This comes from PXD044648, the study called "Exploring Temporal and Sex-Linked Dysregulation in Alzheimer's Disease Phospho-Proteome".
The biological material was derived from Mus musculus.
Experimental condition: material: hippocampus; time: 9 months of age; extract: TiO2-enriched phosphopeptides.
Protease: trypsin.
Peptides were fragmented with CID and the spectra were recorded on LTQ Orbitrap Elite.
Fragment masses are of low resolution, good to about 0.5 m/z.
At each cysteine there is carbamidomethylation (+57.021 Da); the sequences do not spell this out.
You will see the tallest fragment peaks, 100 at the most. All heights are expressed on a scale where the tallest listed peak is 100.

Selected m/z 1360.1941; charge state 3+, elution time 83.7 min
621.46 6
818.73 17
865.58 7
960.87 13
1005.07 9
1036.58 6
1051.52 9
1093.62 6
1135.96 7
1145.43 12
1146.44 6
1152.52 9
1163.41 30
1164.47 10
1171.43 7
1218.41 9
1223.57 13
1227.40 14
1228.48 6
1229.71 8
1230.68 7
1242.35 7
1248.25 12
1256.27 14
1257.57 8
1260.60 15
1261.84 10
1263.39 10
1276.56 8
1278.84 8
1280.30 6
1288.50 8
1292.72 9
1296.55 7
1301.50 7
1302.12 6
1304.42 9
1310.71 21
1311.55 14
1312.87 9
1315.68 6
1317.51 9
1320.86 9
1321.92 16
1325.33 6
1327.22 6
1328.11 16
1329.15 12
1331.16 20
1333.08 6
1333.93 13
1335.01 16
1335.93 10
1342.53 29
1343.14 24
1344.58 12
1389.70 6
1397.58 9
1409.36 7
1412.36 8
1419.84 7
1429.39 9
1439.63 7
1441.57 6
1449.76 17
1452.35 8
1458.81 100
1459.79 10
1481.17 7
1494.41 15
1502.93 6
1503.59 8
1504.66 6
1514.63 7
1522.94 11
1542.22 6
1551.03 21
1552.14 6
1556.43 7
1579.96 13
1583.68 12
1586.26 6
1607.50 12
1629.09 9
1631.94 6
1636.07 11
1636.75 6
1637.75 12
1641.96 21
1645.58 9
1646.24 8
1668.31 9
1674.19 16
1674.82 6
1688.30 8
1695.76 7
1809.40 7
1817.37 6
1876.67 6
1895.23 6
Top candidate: DAEEALDSFGGAPLDNS[Phospho]ADDADADGPGDSGDGEDELEMTK
Confidence in the match: 0.90
Chemical formula: C160H241N42O79PS; Theoretical neutral mass: 4077.5590 Da; Error: +0.4 ppm; Share of listed intensity explained: 31%; Bond coverage: 12 of 39; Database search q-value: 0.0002; From protein: Voltage-gated potassium channel KCNC1 (Kcnc1, P15388); Order taken from the database: D1-D7, S8-F9, G11-A12, L14-D20, A21-D24, G25-D28, G30-D31, G32-E33, D34-E35, L36-K40
Identified fragments: 1458.81 -> y28++ | 1163.41 -> b12+ | 1310.71 -> y12+ | 1551.03 -> y31++ | 1449.76 -> y28-H2O++ | 1494.41 -> y29++ or b32-H3PO4++ | 1260.60 -> b13+ | 1311.55 -> y12+ iso1 | 1223.57 -> y11+ | 1145.43 -> b12-H2O+ | 1607.50 -> b33++ | 1522.94 -> y30++ | 1051.52 -> y9+ | 1005.07 -> y20++ | 1668.31 -> y33++ | 1278.84 -> b27-H3PO4++ | 865.58 -> y7+ | 1146.44 -> b12-H2O+ iso1 | 1636.75 -> y16+ | 621.46 -> y5+